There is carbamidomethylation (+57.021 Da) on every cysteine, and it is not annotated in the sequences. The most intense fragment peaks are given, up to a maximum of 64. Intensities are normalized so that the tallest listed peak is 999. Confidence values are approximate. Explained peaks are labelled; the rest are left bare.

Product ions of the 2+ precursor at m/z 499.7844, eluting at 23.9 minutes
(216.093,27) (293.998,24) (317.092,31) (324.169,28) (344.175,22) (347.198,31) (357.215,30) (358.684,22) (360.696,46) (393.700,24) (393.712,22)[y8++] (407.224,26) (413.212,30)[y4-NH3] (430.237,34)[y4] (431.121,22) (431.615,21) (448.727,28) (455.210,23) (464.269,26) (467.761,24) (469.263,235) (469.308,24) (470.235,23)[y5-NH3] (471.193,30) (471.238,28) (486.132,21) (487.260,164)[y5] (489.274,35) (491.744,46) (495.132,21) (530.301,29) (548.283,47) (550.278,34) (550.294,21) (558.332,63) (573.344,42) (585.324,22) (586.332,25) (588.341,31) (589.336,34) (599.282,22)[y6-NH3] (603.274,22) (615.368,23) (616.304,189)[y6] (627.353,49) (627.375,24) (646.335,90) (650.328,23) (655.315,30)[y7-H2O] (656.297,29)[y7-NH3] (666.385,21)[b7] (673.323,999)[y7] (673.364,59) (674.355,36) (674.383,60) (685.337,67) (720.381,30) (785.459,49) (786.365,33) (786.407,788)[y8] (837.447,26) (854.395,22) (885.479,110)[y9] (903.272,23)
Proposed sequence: LVIGEGPSAR
Match probability: 99%
Modified residues: none
Calculated mass: 997.5556 Da
Precursor error: -1.4 ppm
Cleavages seen: 7 of 9
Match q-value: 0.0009
Species: Caulobacter vibrioides
Precursor neutral mass: 997.554 Da
Peptide ends: one end was not made by the enzyme
Order not fixed by the main ion series: S8-R10

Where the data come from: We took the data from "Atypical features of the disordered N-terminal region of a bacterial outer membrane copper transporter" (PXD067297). The biological source of the sample is Caulobacter vibrioides NA1000. Conditions of this sample: strain: NA1000; medium: PYE. The proteins underwent trypsin digestion. MS used: timsTOF Pro.